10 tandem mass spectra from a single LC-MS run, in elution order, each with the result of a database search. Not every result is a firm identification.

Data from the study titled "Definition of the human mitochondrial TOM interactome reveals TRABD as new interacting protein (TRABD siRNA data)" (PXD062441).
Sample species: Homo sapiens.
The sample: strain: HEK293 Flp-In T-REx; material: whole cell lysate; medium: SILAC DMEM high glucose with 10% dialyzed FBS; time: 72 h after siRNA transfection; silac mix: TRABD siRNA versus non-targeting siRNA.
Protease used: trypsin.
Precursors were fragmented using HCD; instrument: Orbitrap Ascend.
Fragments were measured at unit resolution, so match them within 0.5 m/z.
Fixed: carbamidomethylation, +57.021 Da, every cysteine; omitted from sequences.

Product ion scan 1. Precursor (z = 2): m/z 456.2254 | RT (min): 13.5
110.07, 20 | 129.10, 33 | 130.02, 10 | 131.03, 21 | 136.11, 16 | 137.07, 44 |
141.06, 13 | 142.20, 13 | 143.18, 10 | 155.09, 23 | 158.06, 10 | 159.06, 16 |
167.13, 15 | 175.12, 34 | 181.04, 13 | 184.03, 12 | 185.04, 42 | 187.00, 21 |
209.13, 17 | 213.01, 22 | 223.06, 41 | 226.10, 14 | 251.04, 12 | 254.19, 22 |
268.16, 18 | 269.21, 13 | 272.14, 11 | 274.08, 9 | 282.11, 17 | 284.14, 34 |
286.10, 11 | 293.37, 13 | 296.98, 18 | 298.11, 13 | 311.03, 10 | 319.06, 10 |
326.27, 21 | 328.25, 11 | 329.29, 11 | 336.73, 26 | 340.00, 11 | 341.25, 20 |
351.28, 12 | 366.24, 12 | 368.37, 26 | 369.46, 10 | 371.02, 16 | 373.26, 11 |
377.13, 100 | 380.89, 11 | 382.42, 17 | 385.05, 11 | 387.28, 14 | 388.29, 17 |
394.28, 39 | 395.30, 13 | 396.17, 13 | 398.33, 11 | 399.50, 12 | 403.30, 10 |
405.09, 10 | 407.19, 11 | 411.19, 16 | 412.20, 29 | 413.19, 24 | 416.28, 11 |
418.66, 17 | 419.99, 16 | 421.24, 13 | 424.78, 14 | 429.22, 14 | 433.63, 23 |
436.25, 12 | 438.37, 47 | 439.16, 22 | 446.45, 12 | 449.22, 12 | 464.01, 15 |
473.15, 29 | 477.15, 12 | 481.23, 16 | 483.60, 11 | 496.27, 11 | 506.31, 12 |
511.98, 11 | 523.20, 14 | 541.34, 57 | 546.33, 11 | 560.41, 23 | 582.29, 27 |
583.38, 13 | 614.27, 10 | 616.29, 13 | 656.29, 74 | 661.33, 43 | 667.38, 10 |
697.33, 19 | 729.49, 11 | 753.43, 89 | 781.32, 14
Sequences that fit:
1. SAPDQEVR(+10.01) | 0.99
PTMs: a heavy SILAC label on R8
Intensity explained: 25%
Bond coverage: 6 of 7
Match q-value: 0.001
Source protein: ADP-ribosylation factor-like protein 3 (ARL3, P36405)
Organism: Homo sapiens
Assignments: 185.04 y1, 284.14 y2, 413.19 y3, 541.34 y4, 656.29 y5, 753.43 y6, 377.13 y6^2+, 159.06 b2, 371.02 b4, 396.17 y3-NH3, 141.06 b2-H2O, 131.03 a2

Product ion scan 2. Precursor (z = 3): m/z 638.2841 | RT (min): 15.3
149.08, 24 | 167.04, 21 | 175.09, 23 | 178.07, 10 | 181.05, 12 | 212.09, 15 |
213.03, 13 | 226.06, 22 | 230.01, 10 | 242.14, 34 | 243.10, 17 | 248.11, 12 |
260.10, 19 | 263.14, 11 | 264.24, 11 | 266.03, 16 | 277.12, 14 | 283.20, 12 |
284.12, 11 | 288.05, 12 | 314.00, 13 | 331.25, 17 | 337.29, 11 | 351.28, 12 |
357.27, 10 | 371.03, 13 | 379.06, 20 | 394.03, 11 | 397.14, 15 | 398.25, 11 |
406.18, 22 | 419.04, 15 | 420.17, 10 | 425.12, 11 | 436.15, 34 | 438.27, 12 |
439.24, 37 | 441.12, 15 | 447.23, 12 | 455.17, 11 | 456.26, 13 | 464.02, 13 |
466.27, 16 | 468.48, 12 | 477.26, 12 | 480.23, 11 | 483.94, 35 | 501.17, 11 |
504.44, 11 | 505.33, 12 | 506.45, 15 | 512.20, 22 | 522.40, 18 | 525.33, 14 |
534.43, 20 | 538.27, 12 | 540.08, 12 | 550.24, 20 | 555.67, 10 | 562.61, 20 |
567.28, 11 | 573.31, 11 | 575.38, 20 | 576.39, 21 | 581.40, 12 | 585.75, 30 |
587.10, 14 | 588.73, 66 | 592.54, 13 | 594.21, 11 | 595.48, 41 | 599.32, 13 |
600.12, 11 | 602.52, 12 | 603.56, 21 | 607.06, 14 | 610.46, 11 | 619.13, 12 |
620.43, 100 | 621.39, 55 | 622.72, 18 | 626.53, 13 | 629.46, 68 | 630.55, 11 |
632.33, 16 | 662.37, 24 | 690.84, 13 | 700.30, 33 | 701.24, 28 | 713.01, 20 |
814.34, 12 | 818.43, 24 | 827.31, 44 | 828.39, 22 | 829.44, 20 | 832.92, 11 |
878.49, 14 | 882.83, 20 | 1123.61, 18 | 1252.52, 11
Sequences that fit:
1. MQNDTAENETTEK(+8.01)EEK(+8.01) | 0.80
Assignments: 505.33 y8^2+, 1123.61 y9, 562.61 y9^2+, 1252.52 y10, 662.37 y11^2+, 713.01 y12^2+, 827.31 y14^2+, 260.10 b2, 242.14 b2-H2O

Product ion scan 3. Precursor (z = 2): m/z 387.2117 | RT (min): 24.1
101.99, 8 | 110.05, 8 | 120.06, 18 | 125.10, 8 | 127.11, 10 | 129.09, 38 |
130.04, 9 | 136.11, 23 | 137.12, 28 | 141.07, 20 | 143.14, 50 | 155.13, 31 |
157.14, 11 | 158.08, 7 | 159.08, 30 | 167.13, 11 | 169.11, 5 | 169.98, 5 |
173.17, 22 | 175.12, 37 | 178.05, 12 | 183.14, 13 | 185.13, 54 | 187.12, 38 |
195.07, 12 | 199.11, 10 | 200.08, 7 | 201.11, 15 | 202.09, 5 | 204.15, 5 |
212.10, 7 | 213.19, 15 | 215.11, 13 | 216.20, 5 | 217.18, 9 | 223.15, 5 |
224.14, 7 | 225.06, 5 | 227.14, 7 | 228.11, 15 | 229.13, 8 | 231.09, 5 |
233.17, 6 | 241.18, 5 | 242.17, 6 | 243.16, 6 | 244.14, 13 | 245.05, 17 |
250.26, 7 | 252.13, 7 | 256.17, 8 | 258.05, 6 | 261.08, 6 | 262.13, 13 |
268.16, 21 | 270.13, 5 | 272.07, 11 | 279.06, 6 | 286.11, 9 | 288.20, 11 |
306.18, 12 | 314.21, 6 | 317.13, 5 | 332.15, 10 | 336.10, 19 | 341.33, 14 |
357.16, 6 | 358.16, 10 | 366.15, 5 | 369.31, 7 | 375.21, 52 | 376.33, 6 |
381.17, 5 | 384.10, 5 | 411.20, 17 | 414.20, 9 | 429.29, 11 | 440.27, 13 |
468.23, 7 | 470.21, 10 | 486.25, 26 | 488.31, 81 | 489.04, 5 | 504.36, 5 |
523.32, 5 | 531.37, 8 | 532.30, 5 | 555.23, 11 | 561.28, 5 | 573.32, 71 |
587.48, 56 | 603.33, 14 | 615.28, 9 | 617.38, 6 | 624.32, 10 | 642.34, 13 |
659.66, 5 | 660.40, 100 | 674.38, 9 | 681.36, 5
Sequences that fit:
1. LSSGPFR(+10.01) | 0.99
PTMs: a heavy SILAC label on R7
Intensity explained: 27%
Bond coverage: 6 of 6
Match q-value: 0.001
Source protein: DNA (cytosine-5)-methyltransferase 1 (DNMT1, P26358)
Organism: Homo sapiens
Assignments: 185.13 y1, 332.15 y2, 429.29 y3, 486.25 y4, 573.32 y5, 660.40 y6, 201.11 b2, 288.20 b3, 167.13 y1-H2O, 314.21 y2-H2O, 411.20 y3-H2O, 642.34 y6-H2O, 183.14 b2-H2O, 270.13 b3-H2O, 173.17 a2, 120.06 Imm-F

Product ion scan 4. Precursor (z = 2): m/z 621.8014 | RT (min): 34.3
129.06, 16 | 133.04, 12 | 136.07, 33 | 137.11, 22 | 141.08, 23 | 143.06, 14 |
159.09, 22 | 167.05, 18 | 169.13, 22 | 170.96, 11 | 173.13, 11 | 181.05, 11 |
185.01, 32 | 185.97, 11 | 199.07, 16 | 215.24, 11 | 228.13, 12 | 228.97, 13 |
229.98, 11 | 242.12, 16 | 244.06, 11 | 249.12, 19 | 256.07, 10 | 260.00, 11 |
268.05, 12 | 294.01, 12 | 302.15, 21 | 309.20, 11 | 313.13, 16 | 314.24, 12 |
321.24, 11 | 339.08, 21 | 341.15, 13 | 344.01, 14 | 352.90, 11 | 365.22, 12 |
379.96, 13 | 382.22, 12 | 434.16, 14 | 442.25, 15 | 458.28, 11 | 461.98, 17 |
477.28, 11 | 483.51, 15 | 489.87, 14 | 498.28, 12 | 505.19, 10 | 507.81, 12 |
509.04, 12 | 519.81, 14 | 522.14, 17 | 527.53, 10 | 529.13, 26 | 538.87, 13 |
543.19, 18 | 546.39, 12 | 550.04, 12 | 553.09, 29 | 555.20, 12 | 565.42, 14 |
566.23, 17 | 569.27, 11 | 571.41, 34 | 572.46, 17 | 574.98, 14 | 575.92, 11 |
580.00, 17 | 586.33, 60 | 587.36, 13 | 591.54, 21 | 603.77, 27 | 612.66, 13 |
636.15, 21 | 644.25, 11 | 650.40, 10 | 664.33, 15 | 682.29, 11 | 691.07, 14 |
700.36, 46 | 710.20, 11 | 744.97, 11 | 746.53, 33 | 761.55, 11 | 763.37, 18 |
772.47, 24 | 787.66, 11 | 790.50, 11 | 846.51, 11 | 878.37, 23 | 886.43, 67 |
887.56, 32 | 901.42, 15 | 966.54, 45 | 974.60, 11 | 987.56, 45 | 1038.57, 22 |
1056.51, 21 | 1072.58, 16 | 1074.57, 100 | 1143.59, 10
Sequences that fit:
1. APSTWEESGLR(+10.01) | 0.99
PTMs: a heavy SILAC label on R11
Intensity explained: 31%
Bond coverage: 8 of 10
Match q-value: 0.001
Source protein: rRNA methyltransferase 3, mitochondrial (MRM3, Q9HC36)
Organism: Homo sapiens
Assignments: 185.01 y1, 442.25 y4, 571.41 y5, 700.36 y6, 886.43 y7, 987.56 y8, 1074.57 y9, 586.33 y10^2+, 169.13 b2, 256.07 b3, 1056.51 y9-H2O, 141.08 a2, 228.13 a3, 159.09 Imm-W, 572.46 y5 isotope, 887.56 y7 isotope

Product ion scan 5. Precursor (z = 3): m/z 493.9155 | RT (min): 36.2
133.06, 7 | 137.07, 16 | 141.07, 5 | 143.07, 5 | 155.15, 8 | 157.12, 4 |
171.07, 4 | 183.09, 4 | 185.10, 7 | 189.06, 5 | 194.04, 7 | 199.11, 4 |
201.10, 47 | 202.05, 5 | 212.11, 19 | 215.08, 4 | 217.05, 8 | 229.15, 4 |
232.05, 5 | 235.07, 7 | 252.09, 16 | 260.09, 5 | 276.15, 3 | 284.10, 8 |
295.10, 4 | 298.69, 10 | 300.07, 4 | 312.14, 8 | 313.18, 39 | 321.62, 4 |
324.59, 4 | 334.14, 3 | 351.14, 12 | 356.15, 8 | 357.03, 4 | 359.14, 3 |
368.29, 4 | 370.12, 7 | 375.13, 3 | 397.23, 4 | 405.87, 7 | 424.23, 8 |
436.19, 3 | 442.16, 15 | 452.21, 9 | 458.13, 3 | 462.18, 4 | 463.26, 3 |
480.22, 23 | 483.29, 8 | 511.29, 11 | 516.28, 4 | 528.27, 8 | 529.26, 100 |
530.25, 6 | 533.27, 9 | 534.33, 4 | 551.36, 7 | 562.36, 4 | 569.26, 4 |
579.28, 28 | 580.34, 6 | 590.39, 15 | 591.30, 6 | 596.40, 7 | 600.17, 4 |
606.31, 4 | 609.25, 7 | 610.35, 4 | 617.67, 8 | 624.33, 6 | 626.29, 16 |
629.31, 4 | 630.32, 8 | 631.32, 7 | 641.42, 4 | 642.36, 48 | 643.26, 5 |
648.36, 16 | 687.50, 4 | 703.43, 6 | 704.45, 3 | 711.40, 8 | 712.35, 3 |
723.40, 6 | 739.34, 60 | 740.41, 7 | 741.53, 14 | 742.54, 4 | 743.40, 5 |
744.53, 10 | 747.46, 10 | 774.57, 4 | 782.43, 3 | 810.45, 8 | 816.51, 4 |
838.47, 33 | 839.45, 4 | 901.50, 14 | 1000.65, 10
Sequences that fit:
1. DLNHVCVISETGK(+8.01) | 0.99
PTMs: a heavy SILAC label on K13
Intensity explained: 55%
Bond coverage: 11 of 12
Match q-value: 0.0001
Source protein: Hypoxanthine-guanine phosphoribosyltransferase (HPRT1, P00492)
Organism: Homo sapiens
Assignments: 155.15 y1, 212.11 y2, 313.18 y3, 442.16 y4, 529.26 y5, 642.36 y6, 741.53 y7, 901.50 y8, 1000.65 y9, 569.26 y10^2+, 229.15 b2, 480.22 b4, 579.28 b5, 739.34 b6, 370.12 b6^2+, 838.47 b7, 137.07 y1-H2O, 424.23 y4-H2O, 462.18 b4-H2O, 201.10 a2, 452.21 a4, 530.25 y5 isotope, 580.34 b5 isotope, 643.26 y6 isotope, 740.41 b6 isotope, 742.54 y7 isotope, 839.45 b7 isotope

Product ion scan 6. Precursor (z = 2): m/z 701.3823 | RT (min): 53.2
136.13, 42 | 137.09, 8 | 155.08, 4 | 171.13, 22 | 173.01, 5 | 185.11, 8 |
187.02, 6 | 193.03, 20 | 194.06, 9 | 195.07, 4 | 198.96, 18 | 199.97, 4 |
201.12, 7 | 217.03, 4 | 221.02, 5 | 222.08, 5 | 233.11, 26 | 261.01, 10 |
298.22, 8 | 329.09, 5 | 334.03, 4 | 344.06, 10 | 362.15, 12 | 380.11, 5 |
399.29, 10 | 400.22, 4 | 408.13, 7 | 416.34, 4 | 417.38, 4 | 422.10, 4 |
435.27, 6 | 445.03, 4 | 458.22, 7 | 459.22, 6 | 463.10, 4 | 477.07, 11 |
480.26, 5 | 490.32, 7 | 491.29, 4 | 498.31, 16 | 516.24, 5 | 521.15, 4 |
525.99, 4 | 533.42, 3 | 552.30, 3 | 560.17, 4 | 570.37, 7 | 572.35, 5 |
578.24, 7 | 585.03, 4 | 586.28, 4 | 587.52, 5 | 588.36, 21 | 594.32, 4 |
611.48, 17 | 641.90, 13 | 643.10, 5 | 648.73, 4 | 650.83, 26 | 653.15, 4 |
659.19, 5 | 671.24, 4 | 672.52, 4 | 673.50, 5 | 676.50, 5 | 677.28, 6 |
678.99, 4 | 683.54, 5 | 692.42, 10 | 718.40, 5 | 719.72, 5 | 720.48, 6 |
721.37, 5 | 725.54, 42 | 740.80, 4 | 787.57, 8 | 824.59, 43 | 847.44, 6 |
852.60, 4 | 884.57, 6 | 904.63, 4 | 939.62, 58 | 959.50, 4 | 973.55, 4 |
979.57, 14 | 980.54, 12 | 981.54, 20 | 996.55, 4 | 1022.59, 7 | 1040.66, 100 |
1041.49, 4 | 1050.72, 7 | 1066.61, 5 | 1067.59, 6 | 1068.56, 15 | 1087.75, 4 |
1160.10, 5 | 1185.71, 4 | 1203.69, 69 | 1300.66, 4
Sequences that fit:
1. TPYTDVNIVTIR(+10.01) | 0.99
PTMs: a heavy SILAC label on R12
Intensity explained: 55%
Bond coverage: 11 of 11
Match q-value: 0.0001
Source protein: Isocitrate dehydrogenase [NAD] subunit alpha, mitochondrial (IDH3A, P50213)
Organism: Homo sapiens
Assignments: 185.11 y1, 298.22 y2, 399.29 y3, 498.31 y4, 611.48 y5, 725.54 y6, 824.59 y7, 939.62 y8, 1040.66 y9, 1203.69 y10, 1300.66 y11, 650.83 y11^2+, 198.96 b2, 362.15 b3, 578.24 b5, 677.28 b6, 904.63 b8, 1022.59 y9-H2O, 1185.71 y10-H2O, 641.90 y11-H2O^2+, 344.06 b3-H2O, 171.13 a2, 435.27 a4, 692.42 p-H2O^2+, 136.13 Imm-Y, 400.22 y3 isotope, 1041.49 y9 isotope

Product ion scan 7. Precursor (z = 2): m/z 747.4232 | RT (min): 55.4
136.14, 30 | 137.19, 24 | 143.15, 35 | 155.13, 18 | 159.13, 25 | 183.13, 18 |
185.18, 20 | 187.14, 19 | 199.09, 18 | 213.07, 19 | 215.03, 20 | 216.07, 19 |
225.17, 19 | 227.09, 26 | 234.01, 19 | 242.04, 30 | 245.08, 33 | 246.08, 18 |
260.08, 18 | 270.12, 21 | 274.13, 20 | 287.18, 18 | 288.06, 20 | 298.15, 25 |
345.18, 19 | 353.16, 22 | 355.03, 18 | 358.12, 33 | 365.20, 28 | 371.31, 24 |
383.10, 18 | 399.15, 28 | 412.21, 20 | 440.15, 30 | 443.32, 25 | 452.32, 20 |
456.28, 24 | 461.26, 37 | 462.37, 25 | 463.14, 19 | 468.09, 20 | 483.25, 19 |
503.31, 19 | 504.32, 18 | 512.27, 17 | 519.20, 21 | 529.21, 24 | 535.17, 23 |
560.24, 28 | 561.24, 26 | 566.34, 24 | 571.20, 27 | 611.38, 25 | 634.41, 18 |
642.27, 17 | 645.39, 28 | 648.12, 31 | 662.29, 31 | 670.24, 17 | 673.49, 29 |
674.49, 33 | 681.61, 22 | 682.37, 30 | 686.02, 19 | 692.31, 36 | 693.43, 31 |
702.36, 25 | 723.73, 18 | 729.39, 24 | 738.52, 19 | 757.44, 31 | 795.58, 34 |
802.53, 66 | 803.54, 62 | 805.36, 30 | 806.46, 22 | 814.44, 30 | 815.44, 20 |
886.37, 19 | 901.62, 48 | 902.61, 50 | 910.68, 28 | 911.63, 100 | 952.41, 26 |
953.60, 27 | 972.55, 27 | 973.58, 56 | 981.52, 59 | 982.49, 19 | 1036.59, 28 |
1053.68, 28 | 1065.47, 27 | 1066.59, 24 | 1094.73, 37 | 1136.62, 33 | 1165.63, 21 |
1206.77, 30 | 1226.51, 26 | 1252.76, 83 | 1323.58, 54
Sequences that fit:
1. IQSALADIAQSQLK(+8.01) | 0.90
PTMs: a heavy SILAC label on K14
Intensity explained: 18%
Bond coverage: 11 of 13
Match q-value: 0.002
Source protein: Mediator of RNA polymerase II transcription subunit 21 (MED21, Q13503)
Organism: Homo sapiens
Assignments: 155.13 y1, 483.25 y4, 611.38 y5, 682.37 y6, 795.58 y7, 910.68 y8, 981.52 y9, 1094.73 y10, 1165.63 y11, 1252.76 y12, 242.04 b2, 1226.51 b12, 225.17 b2-NH3, 566.34 b6-H2O, 738.52 p-H2O^2+, 982.49 y9 isotope

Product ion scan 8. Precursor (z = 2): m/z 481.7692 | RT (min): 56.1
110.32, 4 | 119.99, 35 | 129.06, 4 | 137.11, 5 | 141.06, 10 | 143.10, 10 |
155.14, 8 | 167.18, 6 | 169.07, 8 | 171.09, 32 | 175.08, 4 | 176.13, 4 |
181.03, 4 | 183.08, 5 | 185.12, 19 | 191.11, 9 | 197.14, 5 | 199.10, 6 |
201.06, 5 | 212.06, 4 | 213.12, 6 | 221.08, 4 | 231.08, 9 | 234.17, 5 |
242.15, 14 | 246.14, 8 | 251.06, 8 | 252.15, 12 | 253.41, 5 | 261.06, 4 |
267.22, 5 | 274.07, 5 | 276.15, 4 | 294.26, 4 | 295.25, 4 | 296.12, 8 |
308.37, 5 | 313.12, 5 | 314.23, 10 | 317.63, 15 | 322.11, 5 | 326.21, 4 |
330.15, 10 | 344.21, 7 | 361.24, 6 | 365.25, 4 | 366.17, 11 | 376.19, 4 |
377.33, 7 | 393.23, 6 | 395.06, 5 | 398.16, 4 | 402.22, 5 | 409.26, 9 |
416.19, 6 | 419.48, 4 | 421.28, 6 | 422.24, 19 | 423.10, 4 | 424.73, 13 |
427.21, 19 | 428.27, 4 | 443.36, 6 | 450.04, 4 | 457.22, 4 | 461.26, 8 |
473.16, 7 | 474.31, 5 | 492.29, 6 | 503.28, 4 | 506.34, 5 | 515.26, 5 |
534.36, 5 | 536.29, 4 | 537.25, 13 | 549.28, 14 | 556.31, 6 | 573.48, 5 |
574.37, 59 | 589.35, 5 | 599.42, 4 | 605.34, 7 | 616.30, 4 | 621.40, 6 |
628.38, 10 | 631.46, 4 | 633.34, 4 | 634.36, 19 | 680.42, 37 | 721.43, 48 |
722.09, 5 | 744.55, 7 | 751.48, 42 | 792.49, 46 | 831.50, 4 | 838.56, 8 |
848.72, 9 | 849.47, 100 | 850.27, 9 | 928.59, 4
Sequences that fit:
1. LGAFFLER(+10.01) | 0.99
PTMs: a heavy SILAC label on R8
Intensity explained: 42%
Bond coverage: 7 of 7
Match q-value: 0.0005
Source protein: DNA replication complex GINS protein PSF3 (GINS3, Q9BRX5)
Organism: Homo sapiens
Assignments: 185.12 y1, 314.23 y2, 427.21 y3, 574.37 y4, 721.43 y5, 792.49 y6, 849.47 y7, 171.09 b2, 242.15 b3, 536.29 b5, 167.18 y1-H2O, 296.12 y2-H2O, 409.26 y3-H2O, 556.31 y4-H2O, 831.50 y7-H2O, 631.46 b6-H2O, 143.10 a2, 119.99 Imm-F, 428.27 y3 isotope

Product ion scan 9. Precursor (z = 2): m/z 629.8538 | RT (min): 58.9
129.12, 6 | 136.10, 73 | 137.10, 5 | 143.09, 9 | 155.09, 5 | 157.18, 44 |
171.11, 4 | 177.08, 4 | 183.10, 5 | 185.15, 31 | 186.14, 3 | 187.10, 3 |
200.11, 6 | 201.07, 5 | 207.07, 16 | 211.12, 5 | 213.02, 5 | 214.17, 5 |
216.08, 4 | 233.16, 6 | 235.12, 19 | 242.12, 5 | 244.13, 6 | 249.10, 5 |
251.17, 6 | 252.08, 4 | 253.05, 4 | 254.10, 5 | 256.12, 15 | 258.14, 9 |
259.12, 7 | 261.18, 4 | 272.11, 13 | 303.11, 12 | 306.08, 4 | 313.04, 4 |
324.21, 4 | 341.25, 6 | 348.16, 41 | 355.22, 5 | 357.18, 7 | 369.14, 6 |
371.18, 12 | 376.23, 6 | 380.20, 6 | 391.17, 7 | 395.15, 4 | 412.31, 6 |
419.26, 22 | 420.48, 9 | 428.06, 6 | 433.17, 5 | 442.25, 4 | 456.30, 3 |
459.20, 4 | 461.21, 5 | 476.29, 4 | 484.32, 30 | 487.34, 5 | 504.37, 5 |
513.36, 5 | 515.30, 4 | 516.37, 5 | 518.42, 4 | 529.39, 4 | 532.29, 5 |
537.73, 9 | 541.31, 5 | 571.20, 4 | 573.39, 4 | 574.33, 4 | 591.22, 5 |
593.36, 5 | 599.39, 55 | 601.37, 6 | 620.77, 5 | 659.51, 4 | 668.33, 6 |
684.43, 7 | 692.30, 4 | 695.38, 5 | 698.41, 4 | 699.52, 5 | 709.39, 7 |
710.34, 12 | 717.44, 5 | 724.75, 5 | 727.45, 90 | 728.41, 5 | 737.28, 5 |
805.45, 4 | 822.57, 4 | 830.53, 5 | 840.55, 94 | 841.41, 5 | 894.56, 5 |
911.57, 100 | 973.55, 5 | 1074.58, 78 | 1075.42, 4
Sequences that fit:
1. ALYALQDIVSR(+10.01) | 0.99
PTMs: a heavy SILAC label on R11
Intensity explained: 63%
Bond coverage: 8 of 10
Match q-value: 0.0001
Source protein: Pericentriolar material 1 protein (PCM1, Q15154)
Organism: Homo sapiens
Assignments: 272.11 y2, 371.18 y3, 484.32 y4, 599.39 y5, 727.45 y6, 840.55 y7, 911.57 y8, 1074.58 y9, 537.73 y9^2+, 348.16 b3, 419.26 b4, 532.29 b5, 709.39 y6-H2O, 710.34 y6-NH3, 822.57 y7-H2O, 157.18 a2, 185.15 y1 or b2, 136.10 Imm-Y, 728.41 y6 isotope, 841.41 y7 isotope, 1075.42 y9 isotope

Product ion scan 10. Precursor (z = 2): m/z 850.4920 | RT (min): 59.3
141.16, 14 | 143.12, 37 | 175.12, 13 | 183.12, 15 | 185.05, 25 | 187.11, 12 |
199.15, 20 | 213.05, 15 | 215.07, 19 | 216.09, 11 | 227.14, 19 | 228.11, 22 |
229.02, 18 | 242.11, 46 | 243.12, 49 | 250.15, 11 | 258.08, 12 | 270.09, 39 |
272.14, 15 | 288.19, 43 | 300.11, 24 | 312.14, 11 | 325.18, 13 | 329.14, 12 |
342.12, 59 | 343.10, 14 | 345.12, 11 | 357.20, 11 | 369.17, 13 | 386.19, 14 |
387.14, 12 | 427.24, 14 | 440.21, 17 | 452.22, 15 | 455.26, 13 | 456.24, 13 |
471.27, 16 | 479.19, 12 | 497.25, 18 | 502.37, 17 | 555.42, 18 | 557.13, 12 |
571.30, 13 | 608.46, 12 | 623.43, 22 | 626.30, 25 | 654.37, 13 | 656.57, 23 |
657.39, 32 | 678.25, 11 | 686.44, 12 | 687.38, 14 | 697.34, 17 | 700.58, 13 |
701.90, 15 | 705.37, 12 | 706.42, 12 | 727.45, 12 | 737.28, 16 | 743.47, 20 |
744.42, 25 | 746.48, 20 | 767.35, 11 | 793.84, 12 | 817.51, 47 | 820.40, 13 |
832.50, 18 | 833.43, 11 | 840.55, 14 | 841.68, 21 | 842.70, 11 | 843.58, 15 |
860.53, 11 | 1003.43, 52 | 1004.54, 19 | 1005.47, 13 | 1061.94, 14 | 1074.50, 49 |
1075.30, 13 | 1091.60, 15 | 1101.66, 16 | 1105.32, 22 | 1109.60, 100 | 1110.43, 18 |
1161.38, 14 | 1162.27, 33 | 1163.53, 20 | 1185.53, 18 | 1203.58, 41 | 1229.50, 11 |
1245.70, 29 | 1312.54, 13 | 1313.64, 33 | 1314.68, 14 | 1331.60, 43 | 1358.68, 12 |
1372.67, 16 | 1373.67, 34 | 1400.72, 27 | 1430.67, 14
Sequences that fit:
1. IEVIK(+8.01)PGDLGVDLTSK(+8.01) | 0.99
PTMs: a heavy SILAC label on K5 and a heavy SILAC label on K16
Intensity explained: 25%
Bond coverage: 8 of 15
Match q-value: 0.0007
Source protein: Electron transfer flavoprotein subunit beta (ETFB, P38117)
Organism: Homo sapiens
Assignments: 242.11 y2, 456.24 y4, 571.30 y5, 840.55 y8, 1109.60 y11, 555.42 y11^2+, 1245.70 y12, 1358.68 y13, 243.12 b2, 342.12 b3, 455.26 b4, 860.53 b8, 1091.60 y11-H2O, 215.07 a2, 427.24 a4, 832.50 a8, 325.18 y3-H2O or b3-NH3, 727.45 b7-H2O or y7, 841.68 p-H2O^2+, 1110.43 y11 isotope